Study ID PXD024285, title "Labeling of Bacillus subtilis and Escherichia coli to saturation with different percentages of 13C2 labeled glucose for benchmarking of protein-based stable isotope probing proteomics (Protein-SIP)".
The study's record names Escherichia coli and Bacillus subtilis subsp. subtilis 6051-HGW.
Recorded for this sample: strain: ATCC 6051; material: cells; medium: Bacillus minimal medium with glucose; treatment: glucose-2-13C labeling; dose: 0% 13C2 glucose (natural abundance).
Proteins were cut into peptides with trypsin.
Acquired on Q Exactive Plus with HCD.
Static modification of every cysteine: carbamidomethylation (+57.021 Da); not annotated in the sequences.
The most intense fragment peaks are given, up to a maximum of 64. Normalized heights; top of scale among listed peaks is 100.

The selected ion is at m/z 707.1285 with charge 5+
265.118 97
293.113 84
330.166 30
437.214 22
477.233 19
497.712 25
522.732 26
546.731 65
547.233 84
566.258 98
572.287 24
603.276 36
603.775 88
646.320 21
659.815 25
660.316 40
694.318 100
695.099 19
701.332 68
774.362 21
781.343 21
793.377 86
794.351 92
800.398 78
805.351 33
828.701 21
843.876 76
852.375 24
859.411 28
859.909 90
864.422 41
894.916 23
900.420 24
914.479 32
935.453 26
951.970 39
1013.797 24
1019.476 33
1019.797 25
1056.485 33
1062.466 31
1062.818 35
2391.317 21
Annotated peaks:
mz,ion
437.214,y3
477.233,b4
566.258,y4
694.318,y5
793.377,y6
794.351,y14++
843.876,y15++
864.422,y7
900.420,y16++
935.453,y8
Peptide: LAYEINDFRDGFYQIVNVQSDAAAVQEFDR and a calcium ion in place of two protons (+37.947 Da), position not fixed by the fragments, probability 0.40
Precursor neutral mass: 3530.606 Da